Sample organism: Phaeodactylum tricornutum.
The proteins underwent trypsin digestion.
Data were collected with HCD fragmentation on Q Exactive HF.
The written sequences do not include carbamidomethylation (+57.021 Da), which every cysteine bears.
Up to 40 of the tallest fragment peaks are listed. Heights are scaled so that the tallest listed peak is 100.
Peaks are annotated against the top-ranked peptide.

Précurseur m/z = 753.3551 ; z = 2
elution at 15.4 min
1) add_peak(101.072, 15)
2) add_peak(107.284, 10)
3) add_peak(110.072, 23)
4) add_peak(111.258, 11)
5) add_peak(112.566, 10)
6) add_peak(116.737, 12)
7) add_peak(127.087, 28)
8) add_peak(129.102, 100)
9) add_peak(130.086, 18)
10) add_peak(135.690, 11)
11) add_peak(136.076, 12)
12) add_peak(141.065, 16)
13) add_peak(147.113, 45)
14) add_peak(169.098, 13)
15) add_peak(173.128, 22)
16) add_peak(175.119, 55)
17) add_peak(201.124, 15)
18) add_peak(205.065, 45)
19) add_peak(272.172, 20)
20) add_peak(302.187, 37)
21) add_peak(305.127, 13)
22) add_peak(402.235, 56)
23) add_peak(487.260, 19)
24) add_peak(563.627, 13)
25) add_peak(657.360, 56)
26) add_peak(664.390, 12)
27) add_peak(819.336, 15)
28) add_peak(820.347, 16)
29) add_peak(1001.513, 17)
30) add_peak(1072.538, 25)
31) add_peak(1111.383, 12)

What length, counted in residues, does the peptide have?
Peptide length = 15 residues.

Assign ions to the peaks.
  657.360 y7
  175.119 y1
  205.065 b2
  1072.538 y11
  272.172 y2
  487.260 y5
  1001.513 y10
  141.065 b2-CH4SO
  101.072 imm. Q

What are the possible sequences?
M[+15.9949]GTQAQTDGIGSAPR
Confidence: 0.99

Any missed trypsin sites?
Zero missed sites.

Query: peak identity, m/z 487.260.
The peak at m/z 487.260 is y5: the last 5 residues (GSAPR), charge 1+.